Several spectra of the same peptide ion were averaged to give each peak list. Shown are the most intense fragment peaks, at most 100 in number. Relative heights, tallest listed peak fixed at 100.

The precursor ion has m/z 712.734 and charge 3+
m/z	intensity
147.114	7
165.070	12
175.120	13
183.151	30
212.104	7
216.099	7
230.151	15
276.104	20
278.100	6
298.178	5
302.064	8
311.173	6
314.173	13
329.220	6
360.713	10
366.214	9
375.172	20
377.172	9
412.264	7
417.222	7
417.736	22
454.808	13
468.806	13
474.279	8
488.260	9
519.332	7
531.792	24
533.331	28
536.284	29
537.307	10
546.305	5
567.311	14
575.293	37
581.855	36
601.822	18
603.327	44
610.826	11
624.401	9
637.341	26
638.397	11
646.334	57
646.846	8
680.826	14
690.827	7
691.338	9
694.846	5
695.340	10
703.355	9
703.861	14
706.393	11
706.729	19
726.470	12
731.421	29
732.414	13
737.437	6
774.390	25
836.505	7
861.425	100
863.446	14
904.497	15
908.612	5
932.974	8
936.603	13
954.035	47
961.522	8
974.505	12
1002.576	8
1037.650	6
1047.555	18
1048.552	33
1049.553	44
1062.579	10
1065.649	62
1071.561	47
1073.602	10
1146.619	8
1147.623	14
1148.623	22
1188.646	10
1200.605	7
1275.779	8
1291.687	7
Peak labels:
mz,ion
175.12,y1 +R
417.22,y3 +NQ
488.26,y4 +A
575.29,y5 +S
646.33,y6 +A
774.39,y7 +Q
861.43,y8 +S
974.51,y9 +I
1071.56,y10 +P
536.28,y10(2+)
1200.61,y11 +E
904.50,y16(2+)
603.33,y16(3+)
954.04,y17(2+) +V
230.15,b2 +TK
329.22,b3 +V
726.47,b6 +QRL
412.26,b7(2+) +P
936.60,b8 +I
468.81,b8(2+)
1065.65,b9 +E
533.33,b9(2+)
581.86,b10(2+) +P
1275.78,b11 +I
638.40,b11(2+)
737.44,b13-NH3(2+)
908.61,a8
1037.65,a9
706.73,prec-H2O(3+)
216.10,internal SQ
298.18,internal PIS
Assignment: TKVQRLPIEPISQASANQR
Est. probability: 99%
Modifications: none; Chemical formula: C91H158N30O29; Theoretical neutral mass: 2135.1811 Da; Explained intensity: 51%; Bonds covered: 14 of 18; Source protein: ATP-dependent RNA helicase HrpA (hrpA, P43329); Position in protein: 378-396; Order taken from the database: T1-K2, Q4-L6, N17-Q18

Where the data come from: Source organism: Escherichia coli. Frag. method: HCD.